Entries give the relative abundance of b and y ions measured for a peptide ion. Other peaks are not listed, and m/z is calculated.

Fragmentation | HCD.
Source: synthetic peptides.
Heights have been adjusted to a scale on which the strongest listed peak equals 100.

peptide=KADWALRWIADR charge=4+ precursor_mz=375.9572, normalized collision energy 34
  175.1190:79 = y1
  181.0951:1 = y3(2+)
  200.1394:4 = b2
  290.1459:18 = y2
  315.1663:9 = b3
  343.1870:1 = b6(2+)
  343.1873:1 = b8(3+)
  361.1830:53 = y3
  408.7274:15 = y6(2+)
  421.2376:10 = b7(2+)
  465.2694:100 = y7(2+)
  474.2671:11 = y4
  500.7880:40 = y8(2+)
  514.2772:3 = b8(2+)
  572.2827:2 = b5
  660.3464:15 = y5
  841.4679:2 = b7

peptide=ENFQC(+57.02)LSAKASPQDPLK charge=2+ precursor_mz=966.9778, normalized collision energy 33
  147.1128:17 = y1
  244.0928:30 = b2
  260.1969:10 = y2
  357.2496:100 = y3
  391.1612:12 = b3
  472.2766:13 = y4
  519.2198:8 = b4
  679.2504:11 = b5
  697.3879:51 = y6
  707.8716:7 = y13(2+)
  771.9009:9 = y14(2+)
  784.4199:33 = y7
  792.3345:3 = b6
  845.4351:17 = y15(2+)
  855.4570:37 = y8
  893.9250:2 = b16(2+)
  902.4565:3 = y16(2+)
  983.5520:29 = y9
  1054.5891:25 = y10
  1141.6212:47 = y11
  1149.5358:8 = b10
  1236.5677:12 = b11
  1254.7052:25 = y12
  1414.7358:20 = y13
  1576.7061:14 = b14

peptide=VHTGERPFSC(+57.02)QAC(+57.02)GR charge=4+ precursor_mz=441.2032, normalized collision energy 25
  175.1190:2 = y1
  196.5892:7 = y3(2+)
  232.1077:3 = y4(2+)
  232.1404:22 = y2
  237.1346:27 = b2
  338.1823:4 = b3
  340.6774:2 = b6(2+)
  392.1711:100 = y3
  395.2037:2 = b4
  457.5472:2 = b12(3+)
  462.7379:17 = b8(2+)
  463.2082:60 = y4
  506.2540:31 = b9(2+)
  586.2693:42 = b10(2+)
  591.2668:8 = y5
  650.2986:27 = b11(2+)
  680.3475:1 = b6
  685.8171:5 = b12(2+)

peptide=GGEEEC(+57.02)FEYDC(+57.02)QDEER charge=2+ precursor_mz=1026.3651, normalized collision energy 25
  175.1190:12 = y1
  304.1616:13 = y2
  502.1780:12 = b5
  662.2086:17 = b6
  809.2770:17 = b7
  836.3203:41 = y6
  938.3196:44 = b8
  951.3472:93 = y7
  1101.3829:13 = b9
  1114.4105:100 = y8
  1243.4531:53 = y9
  1390.5216:35 = y10

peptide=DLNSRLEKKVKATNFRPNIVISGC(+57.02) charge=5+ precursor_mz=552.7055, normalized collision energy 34
  179.0485:100 = y1
  229.1183:7 = b2
  236.0699:22 = y2
  323.1020:3 = y3
  495.2912:1 = b13(3+)
  542.8091:8 = b9(2+)
  586.2944:1 = b5
  592.3433:10 = b10(2+)
  634.3621:1 = b16(3+)
  656.3908:6 = b11(2+)
  666.7130:4 = b17(3+)
  691.9094:4 = b12(2+)
  704.7273:14 = b18(3+)
  742.4219:9 = b19(3+)
  742.4332:9 = b13(2+)
  775.4448:5 = b20(3+)
  777.4424:1 = y20(3+)
  799.4547:2 = b14(2+)
  828.4210:4 = b7
  956.5160:3 = b8
  1056.5873:2 = b18(2+)
  1084.6110:3 = b9
  1183.6793:1 = b10

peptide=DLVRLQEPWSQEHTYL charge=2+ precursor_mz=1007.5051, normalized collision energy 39
  229.1183:32 = b2
  295.1652:5 = y2
  328.1867:9 = b3
  476.2665:3 = b8(2+)
  484.2878:25 = b4
  533.2719:9 = y4
  569.3062:5 = b9(2+)
  597.3719:11 = b5
  612.8222:4 = b10(2+)
  725.4304:28 = b6
  809.9023:11 = b13(2+)
  854.4730:100 = b7
  860.4261:4 = b14(2+)
  951.5258:7 = b8
  1137.6051:21 = b9
  1224.6372:12 = b10
  1352.6957:9 = b11
  1481.7383:16 = b12

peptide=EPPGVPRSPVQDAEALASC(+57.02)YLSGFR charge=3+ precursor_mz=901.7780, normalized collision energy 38
  175.1190:86 = y1
  227.1026:21 = b2
  322.1874:5 = y2
  379.2088:19 = y3
  466.2408:31 = y4
  579.3250:30 = y5
  742.3882:36 = y6
  902.4189:48 = y7
  989.4509:87 = y8
  1060.4880:100 = y9
  1063.0046:27 = b20(2+)
  1064.0181:12 = y19(2+)
  1112.5444:5 = y20(2+)
  1144.6110:5 = b11
  1173.5721:35 = y10
  1190.5894:57 = y22(2+)
  1239.1157:22 = y23(2+)
  1244.6093:35 = y11
  1373.6519:14 = y12
  1444.6890:44 = y13
  1459.7175:8 = b14

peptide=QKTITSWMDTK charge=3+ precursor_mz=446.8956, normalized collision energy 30
  147.1128:40 = y1
  248.1605:100 = y2
  257.1608:2 = b2
  340.6573:6 = y5(2+)
  358.2085:7 = b3
  363.1874:36 = y3
  471.2926:2 = b4
  494.2279:83 = y4
  680.3073:48 = y5
  767.3392:53 = y6
  868.3869:14 = y7